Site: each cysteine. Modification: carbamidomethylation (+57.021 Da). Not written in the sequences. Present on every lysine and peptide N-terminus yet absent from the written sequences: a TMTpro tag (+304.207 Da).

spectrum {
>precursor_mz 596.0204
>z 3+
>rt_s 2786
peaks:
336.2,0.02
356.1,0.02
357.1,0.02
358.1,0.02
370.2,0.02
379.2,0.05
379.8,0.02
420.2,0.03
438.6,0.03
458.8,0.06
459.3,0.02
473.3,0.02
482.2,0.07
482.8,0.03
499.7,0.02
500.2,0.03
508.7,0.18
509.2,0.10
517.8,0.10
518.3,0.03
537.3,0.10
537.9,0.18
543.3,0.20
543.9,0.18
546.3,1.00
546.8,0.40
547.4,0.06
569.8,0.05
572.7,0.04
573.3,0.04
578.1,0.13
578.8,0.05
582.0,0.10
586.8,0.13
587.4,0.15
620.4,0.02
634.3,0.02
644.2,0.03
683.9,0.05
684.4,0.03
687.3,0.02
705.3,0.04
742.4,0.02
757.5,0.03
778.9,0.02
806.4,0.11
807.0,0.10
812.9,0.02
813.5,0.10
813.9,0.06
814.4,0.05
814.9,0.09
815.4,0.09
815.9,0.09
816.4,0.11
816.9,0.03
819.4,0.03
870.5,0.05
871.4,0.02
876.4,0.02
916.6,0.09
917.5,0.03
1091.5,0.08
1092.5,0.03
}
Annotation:
806.4 → b_9++
916.6 → y_5
458.8 → y_5++
379.2 → b_4++
870.5 → b_5
683.9 → y_9++
420.2 → b_1
917.5 → y_5 M+1
757.5 → b_4
819.4 → y_4
620.4 → b_3
871.4 → b_5 M+1
Best candidate: DVTHLPPKDR (confidence 90%)
Chemical formula: C67[13C]14H134N18[15N]4O22
Calculated monoisotopic mass: 1785.0394 Da
Precursor mass error: -0.0 ppm
Bonds covered: 6 of 9
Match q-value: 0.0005

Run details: The material is from Streptomyces formicae. Recorded for this sample: material: whole-cell biomass; medium: SFM agar; time: 5 days growth. The digestion used trypsin. Run on Orbitrap Eclipse, fragmented with CID. Expect fragment mass errors of up to 0.5 m/z.